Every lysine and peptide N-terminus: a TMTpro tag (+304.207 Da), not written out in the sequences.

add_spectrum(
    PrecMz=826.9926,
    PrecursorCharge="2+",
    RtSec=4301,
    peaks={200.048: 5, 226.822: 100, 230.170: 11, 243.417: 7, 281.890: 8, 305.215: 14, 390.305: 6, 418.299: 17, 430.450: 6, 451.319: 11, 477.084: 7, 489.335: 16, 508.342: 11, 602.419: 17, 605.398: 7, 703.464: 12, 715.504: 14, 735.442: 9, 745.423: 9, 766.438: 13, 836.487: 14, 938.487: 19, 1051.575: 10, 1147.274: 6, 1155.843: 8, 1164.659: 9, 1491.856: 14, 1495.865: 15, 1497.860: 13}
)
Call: LALLGDNGSGK, almost certain
Modifications: only the fixed ones
Elemental formula: C60[13C]14H127N15[15N]4O22
Mass error: -2.9 ppm
Bonds covered: 7 of 10
Protein: ABC transporter ATP-binding protein (Bd0995, Q6MP69)
Residues: 318-328
Organism: Bdellovibrio bacteriovorus
Assigned peaks: 305.22 tag ion, 390.31 a1, 418.30 b1, 451.32 y1, 489.34 b2, 508.34 y2, 602.42 b3, 715.50 b4, 766.44 y5, 938.49 y7, 1051.58 y8, 1164.66 y9

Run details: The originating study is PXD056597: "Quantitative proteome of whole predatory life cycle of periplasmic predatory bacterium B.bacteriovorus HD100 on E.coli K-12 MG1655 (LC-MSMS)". Sample species: Bdellovibrio bacteriovorus HD100. Protein digestion was performed with trypsin. The peptides were measured on Orbitrap Fusion Lumos.